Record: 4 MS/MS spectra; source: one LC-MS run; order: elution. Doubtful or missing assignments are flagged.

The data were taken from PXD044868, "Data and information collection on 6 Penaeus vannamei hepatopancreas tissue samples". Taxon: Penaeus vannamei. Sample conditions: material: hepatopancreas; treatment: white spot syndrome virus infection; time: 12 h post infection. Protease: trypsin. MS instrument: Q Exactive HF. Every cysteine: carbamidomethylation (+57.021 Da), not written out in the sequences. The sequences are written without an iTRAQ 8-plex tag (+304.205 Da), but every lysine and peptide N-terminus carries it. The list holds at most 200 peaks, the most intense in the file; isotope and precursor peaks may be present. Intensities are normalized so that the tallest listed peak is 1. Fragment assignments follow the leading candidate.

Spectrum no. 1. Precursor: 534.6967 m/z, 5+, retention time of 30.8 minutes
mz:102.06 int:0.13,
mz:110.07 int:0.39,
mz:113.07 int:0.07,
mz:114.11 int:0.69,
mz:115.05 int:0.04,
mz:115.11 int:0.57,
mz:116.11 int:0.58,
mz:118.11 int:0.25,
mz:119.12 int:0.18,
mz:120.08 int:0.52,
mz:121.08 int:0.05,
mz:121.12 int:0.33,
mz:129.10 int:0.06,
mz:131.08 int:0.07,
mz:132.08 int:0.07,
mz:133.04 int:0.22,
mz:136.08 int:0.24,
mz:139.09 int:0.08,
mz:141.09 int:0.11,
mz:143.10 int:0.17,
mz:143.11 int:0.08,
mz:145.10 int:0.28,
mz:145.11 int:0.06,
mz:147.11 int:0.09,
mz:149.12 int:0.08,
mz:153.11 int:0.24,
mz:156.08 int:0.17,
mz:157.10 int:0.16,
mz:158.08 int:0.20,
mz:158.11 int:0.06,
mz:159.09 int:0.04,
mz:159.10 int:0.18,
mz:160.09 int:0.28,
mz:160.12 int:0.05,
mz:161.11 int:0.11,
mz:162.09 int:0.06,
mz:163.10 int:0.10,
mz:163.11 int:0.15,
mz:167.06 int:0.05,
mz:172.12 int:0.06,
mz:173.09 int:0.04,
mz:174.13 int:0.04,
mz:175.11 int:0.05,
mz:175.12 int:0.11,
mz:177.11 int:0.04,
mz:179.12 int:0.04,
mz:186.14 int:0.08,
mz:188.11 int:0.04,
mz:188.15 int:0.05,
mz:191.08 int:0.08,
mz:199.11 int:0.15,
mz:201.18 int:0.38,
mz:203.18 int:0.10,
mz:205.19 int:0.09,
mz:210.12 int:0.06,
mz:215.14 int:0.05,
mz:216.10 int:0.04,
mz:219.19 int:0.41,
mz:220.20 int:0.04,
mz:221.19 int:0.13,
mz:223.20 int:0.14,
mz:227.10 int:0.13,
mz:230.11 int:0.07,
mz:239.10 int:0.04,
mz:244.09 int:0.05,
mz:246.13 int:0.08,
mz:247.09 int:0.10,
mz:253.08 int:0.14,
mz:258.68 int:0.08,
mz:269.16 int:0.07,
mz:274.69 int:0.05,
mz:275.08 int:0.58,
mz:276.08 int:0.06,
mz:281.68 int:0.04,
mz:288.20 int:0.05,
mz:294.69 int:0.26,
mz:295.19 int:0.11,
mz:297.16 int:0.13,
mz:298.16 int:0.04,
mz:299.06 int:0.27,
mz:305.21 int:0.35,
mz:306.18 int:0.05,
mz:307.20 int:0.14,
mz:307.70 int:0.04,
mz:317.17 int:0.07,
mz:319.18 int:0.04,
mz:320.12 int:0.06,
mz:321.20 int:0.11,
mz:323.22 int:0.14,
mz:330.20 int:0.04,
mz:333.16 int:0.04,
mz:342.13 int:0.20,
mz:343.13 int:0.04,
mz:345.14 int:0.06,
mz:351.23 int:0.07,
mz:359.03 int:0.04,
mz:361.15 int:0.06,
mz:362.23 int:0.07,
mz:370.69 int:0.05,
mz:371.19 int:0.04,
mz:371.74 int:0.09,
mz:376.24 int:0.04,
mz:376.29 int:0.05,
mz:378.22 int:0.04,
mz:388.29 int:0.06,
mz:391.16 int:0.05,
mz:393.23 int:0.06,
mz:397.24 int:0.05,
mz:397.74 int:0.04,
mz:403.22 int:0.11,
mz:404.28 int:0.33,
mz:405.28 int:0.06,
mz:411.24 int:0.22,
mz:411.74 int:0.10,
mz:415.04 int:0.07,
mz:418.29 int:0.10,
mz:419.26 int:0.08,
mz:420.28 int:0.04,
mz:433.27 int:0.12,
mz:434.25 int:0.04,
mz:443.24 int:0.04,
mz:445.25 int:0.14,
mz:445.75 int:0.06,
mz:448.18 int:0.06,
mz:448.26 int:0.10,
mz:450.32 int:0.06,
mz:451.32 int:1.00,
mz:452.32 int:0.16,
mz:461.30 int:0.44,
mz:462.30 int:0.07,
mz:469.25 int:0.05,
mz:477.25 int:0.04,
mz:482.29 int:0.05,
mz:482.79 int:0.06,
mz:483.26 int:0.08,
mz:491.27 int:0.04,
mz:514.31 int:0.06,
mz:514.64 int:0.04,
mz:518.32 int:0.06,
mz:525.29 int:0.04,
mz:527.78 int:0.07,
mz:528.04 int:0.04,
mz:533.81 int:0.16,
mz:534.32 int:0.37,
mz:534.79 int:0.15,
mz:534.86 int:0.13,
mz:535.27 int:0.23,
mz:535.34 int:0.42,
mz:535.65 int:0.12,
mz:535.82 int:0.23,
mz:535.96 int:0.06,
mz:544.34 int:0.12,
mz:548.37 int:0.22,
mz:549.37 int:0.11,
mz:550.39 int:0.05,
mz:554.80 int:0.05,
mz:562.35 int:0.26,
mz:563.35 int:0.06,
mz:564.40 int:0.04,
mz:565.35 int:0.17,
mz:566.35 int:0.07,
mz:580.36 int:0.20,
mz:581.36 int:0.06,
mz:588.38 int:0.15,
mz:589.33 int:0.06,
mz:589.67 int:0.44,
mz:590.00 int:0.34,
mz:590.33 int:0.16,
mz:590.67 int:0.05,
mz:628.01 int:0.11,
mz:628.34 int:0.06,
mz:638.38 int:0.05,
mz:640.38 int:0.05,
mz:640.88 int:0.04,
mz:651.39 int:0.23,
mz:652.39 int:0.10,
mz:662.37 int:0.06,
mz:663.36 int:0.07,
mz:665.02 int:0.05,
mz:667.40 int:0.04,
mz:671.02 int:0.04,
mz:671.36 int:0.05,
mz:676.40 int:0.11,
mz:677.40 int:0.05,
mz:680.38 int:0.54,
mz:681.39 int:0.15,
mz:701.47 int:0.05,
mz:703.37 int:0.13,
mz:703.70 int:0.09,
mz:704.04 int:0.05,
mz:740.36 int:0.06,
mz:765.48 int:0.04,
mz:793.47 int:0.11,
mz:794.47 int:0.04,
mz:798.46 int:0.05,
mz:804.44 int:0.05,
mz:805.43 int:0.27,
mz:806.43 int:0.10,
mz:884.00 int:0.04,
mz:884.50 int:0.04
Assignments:
451.32: y1 +K
588.38: y2 +H
294.69: y2++
351.23: y3++ +L
554.80: y6++ +YDE
514.31: y7+++ +K
884.00: y9++ +PE
589.67: y9+++
628.01: y10+++ +D
671.02: y11+++ +E
703.37: y12+++ +P
404.28: b1 +V
461.30: b2 +G
562.35: b3 +T
544.34: b3-H2O
342.13: PED internal
102.06: immonium E
110.07: immonium H
136.08: immonium Y
305.21: whole tag
114.11: reporter
115.11: reporter
116.11: reporter
118.11: reporter
119.12: reporter
121.12: reporter
295.19: y2++ isotope
343.13: PED internal isotope
452.32: y1 isotope
462.30: b2 isotope
563.35: b3 isotope
590.00: y9+++ isotope
590.33: y9+++ 2nd isotope
590.67: y9+++ 3rd isotope
628.34: y10+++ isotope
671.36: y11+++ isotope
703.70: y12+++ isotope
704.04: y12+++ 2nd isotope
884.50: y9++ isotope
Proposed sequence: VGTPEDPEKYDELHK (probable, 90%)
Mods: only the fixed ones | Share of listed intensity explained: 34% | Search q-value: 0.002 | Order not fixed by the main ion series: P7-E8, Y10-E12

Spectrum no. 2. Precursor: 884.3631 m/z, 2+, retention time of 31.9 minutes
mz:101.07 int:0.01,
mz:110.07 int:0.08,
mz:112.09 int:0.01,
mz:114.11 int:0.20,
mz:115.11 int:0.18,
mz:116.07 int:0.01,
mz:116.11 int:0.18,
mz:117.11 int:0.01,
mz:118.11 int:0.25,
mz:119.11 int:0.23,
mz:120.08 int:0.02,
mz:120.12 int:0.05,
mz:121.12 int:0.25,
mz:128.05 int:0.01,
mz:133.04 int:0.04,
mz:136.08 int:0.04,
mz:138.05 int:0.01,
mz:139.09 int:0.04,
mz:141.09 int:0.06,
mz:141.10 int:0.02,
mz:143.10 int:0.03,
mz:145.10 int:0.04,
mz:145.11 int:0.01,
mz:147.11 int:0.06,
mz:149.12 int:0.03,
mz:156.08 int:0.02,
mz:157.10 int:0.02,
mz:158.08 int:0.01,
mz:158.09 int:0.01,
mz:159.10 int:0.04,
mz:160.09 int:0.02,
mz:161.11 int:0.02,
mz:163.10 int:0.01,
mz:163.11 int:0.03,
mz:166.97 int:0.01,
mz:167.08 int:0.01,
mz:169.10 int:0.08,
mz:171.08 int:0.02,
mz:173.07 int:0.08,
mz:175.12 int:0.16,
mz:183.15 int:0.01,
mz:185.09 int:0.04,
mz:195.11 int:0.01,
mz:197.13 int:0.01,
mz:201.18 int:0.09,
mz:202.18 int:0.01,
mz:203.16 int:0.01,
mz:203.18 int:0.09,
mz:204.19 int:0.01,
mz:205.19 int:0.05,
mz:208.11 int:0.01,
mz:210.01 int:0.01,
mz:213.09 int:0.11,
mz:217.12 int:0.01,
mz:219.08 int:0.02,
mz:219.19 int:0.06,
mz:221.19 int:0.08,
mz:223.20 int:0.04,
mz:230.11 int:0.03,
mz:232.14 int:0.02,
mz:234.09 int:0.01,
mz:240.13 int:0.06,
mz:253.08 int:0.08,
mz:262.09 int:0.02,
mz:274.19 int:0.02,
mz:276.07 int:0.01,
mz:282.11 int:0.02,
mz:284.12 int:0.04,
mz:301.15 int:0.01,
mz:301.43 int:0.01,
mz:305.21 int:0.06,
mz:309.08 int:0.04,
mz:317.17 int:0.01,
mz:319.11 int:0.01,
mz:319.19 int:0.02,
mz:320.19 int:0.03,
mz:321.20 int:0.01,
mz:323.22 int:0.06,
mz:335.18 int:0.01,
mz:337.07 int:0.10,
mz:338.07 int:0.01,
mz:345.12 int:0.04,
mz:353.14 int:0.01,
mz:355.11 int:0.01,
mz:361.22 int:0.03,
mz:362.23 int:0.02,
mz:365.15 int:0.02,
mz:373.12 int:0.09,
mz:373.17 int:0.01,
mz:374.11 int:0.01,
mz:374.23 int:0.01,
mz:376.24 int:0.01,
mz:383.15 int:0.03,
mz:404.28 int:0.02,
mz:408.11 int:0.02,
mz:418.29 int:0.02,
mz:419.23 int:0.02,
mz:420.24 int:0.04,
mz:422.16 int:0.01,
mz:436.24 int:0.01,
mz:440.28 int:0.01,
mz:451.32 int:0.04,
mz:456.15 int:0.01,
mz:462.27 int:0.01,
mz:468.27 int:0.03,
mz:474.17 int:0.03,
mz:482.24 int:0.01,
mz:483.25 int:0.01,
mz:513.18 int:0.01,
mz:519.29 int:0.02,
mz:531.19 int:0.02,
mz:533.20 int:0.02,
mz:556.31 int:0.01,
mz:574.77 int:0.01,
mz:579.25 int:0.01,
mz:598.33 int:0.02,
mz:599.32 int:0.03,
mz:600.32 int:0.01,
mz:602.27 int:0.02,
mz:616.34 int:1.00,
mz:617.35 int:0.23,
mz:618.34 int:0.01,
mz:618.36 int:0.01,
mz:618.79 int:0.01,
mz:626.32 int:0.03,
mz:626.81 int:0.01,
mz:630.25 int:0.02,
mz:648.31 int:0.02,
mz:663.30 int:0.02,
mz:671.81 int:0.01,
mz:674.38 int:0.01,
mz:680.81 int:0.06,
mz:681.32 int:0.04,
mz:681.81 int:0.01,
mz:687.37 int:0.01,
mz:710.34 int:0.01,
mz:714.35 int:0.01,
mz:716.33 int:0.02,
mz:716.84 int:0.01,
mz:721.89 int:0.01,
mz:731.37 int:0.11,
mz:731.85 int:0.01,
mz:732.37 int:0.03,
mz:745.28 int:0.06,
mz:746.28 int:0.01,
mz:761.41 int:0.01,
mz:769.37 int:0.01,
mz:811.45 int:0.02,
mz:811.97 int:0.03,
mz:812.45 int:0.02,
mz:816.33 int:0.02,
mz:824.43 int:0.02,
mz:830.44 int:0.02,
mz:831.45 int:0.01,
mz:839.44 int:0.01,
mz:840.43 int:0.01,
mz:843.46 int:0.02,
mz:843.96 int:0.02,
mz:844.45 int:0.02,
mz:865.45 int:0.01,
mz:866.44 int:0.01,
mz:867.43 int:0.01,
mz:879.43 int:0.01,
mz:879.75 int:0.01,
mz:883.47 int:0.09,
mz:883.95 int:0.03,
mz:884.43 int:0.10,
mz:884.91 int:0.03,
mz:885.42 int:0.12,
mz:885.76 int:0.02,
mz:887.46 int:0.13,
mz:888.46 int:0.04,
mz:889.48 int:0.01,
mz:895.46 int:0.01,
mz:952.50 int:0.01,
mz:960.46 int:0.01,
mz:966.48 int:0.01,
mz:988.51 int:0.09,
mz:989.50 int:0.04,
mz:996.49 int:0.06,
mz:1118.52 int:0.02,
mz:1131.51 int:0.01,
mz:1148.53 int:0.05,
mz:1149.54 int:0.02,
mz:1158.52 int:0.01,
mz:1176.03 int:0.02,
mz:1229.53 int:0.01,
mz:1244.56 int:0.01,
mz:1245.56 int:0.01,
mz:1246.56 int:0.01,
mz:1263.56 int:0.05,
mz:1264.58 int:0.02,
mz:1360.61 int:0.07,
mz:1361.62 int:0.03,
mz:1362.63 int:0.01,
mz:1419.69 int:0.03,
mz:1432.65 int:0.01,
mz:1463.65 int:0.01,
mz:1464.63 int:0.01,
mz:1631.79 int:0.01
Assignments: nothing assigned
Proposed sequence: not identified

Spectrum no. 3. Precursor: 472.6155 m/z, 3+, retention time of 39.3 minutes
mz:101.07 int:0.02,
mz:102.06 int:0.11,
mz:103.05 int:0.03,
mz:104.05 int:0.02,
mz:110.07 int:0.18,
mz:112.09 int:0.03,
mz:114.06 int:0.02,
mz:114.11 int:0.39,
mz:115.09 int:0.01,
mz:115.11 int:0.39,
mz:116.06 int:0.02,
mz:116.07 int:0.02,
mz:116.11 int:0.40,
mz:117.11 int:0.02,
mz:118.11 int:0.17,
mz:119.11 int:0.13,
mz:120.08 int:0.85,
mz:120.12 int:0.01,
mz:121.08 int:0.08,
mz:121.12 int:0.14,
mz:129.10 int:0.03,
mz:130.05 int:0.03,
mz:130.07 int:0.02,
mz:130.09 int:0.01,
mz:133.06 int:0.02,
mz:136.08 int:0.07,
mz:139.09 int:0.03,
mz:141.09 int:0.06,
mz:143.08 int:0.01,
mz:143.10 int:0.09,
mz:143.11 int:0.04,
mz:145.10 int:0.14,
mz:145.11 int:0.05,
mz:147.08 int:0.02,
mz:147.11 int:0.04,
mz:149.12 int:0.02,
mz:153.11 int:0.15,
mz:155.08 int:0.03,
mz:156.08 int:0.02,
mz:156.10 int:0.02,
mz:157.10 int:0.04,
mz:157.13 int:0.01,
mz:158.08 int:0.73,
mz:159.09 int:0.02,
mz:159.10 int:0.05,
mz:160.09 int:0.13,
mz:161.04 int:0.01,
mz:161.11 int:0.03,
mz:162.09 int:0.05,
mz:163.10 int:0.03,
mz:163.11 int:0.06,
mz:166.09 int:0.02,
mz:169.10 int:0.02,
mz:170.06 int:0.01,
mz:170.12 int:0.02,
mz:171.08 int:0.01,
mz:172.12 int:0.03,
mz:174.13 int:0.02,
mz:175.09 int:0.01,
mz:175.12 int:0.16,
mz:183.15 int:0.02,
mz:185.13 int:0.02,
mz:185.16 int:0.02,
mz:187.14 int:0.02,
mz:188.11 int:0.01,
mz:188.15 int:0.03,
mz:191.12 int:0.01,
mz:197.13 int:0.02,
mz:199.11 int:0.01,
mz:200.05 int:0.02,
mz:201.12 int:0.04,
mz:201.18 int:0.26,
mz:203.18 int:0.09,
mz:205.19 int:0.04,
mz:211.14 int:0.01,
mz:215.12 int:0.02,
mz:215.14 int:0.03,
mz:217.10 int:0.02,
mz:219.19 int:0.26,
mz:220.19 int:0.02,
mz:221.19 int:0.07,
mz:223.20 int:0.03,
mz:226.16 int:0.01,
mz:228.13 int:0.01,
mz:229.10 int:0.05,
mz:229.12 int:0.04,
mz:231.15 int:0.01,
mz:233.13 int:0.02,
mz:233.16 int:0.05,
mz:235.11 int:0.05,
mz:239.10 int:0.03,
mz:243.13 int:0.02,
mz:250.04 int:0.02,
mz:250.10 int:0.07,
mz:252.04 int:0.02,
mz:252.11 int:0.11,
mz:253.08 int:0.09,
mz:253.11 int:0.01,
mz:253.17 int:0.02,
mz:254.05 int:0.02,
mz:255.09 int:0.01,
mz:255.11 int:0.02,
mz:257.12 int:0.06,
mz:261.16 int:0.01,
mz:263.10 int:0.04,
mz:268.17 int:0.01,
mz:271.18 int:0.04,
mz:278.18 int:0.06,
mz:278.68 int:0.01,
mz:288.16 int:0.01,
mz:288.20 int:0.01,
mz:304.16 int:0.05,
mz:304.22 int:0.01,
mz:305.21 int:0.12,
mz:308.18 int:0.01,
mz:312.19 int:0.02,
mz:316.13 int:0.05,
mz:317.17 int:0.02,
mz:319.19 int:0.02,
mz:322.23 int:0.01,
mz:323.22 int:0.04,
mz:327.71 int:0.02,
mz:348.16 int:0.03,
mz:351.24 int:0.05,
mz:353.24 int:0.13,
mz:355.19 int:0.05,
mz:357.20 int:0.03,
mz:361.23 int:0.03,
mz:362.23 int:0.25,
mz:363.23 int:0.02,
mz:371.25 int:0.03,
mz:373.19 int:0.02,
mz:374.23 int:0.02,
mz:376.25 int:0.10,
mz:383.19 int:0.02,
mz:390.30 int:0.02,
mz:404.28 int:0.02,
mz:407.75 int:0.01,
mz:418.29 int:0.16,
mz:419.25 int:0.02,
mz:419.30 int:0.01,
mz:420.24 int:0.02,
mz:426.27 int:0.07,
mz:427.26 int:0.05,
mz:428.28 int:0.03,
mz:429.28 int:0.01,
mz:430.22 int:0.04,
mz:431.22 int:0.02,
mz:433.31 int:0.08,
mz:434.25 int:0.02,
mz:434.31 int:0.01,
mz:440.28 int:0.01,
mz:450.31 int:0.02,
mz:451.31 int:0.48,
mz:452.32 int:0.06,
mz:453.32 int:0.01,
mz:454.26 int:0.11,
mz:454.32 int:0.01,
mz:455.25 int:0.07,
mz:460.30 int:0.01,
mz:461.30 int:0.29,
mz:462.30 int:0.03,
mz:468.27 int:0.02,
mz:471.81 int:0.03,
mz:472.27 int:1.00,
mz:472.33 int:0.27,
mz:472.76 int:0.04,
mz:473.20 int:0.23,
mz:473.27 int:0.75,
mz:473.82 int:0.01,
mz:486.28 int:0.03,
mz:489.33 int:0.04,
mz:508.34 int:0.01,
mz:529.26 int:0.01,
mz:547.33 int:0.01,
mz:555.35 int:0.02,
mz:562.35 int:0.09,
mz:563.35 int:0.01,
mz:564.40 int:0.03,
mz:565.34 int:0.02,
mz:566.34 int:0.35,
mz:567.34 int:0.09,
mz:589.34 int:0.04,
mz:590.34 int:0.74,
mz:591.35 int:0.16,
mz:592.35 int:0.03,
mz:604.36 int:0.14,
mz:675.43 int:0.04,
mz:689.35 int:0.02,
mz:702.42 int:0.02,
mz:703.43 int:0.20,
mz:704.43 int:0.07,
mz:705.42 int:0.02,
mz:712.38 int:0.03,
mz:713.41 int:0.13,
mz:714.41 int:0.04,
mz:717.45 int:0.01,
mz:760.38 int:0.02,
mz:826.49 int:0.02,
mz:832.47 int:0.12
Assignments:
451.31: y1 +K
226.16: y1++
566.34: y2 +D
713.41: y3 +F
826.49: y4 +L
319.19: y5+++ +E
362.23: b1 +G
461.30: b2 +V
590.34: b3 +E
703.43: b4 +L
433.31: a2
562.35: a3
675.43: a4
102.06: immonium E
305.21: whole tag
114.11: reporter
115.11: reporter
116.11: reporter
117.11: reporter
118.11: reporter
119.11: reporter
120.12: reporter
121.12: reporter
363.23: b1 isotope
434.31: a2 isotope
452.32: y1 isotope
453.32: y1 2nd isotope
462.30: b2 isotope
563.35: a3 isotope
567.34: y2 isotope
591.35: b3 isotope
592.35: b3 2nd isotope
704.43: b4 isotope
705.42: b4 2nd isotope
714.41: y3 isotope
Proposed sequence: GVELFDK (probable, 85%)
Mods: only the fixed ones | Share of listed intensity explained: 34% | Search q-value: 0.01 | Species: Penaeus vannamei | Order not fixed by the main ion series: none

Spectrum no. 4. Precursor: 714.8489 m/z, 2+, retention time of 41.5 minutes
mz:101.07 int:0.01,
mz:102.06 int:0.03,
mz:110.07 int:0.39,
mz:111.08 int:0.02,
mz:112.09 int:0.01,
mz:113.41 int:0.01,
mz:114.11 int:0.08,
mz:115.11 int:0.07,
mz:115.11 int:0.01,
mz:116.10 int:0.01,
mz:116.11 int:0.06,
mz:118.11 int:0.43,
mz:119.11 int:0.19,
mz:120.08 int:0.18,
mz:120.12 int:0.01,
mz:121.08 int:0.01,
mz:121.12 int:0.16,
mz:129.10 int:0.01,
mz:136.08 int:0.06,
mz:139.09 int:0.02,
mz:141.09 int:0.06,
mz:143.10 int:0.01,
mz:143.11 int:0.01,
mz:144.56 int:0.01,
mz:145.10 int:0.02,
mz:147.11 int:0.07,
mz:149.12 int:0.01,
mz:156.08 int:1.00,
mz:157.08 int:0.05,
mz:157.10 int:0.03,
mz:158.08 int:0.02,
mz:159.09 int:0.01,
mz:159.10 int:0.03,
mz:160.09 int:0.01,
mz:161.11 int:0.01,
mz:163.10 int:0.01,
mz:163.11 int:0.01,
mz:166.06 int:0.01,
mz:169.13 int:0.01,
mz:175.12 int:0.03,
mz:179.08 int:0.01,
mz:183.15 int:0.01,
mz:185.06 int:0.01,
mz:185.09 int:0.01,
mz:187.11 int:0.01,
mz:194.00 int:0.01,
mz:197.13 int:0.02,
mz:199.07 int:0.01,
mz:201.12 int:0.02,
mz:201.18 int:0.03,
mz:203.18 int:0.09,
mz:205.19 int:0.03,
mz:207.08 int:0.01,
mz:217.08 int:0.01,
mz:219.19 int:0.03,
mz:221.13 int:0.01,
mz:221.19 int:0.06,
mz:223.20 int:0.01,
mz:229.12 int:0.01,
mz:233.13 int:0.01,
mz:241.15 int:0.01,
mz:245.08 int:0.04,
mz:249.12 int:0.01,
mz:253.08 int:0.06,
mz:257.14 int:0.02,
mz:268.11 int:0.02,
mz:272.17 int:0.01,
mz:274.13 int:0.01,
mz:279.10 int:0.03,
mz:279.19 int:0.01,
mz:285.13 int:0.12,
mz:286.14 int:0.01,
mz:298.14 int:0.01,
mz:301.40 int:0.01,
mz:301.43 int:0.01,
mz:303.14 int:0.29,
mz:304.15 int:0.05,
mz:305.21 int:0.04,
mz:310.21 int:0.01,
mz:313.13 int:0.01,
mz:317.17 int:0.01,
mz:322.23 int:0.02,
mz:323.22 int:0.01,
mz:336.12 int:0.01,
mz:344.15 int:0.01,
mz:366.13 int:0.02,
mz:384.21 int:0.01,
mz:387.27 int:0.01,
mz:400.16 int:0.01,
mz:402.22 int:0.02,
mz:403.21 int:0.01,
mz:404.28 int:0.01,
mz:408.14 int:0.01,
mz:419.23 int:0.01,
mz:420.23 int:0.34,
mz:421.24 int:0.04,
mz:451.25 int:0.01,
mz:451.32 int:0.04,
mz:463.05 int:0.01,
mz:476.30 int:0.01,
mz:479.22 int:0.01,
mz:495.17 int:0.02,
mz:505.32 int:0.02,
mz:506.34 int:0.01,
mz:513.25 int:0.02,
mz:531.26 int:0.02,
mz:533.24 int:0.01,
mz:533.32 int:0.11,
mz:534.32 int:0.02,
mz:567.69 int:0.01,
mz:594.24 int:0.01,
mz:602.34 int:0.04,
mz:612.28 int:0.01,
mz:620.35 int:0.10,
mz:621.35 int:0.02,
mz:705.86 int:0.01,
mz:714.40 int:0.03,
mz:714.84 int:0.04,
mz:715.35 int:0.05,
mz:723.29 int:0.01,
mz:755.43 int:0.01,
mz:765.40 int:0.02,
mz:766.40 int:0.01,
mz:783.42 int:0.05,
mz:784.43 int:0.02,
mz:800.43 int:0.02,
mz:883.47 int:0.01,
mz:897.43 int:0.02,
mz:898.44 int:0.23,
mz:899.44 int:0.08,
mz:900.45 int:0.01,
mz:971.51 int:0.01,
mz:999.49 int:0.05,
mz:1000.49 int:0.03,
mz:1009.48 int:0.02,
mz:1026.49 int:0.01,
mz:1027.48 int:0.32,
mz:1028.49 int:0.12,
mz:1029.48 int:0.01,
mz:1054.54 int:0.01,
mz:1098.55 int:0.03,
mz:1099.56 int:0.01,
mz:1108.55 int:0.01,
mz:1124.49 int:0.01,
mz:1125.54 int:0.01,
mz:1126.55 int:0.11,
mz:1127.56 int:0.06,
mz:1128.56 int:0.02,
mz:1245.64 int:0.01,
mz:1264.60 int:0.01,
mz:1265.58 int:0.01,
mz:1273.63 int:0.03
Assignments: nothing assigned
Proposed sequence: unidentified